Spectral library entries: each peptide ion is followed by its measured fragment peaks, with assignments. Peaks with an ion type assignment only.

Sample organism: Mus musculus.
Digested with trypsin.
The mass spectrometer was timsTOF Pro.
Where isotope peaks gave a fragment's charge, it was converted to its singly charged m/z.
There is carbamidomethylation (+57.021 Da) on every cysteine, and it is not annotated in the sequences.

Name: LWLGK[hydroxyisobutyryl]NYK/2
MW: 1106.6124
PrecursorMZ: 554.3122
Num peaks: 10
272.177 105 a2
300.170 73 b2
413.257 41 b3
424.220 19 y3
497.768 16 y7²⁺
499.286 60 internal LGK[hydroxyisobutyryl]N
638.347 20 y4
695.369 336 y5
808.452 999 y6
994.528 32 y7
Match probability: 0.85

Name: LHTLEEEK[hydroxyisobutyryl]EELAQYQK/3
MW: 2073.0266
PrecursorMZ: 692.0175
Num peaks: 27
275.171 27 y2
438.234 98 y3
549.267 33 y4-NH3
566.294 202 y4
594.329 27 b5
620.303 43 y5-NH3
637.332 355 y5
654.311 18 b10-NH3²⁺
723.371 100 b6
750.416 173 y6
818.911 50 b13²⁺
824.412 17 a7
852.410 101 b7
862.438 17 y7-NH3
879.460 289 y7
900.441 19 b14²⁺
1008.502 202 y8
1066.539 179 b8
1195.587 245 b9
1222.635 60 y9
1296.642 32 a10
1324.630 455 b10
1409.722 78 a11
1437.712 234 b11
1490.745 30 b12-H2O
1508.758 160 b12
2074.041 999 p
Match probability: 0.90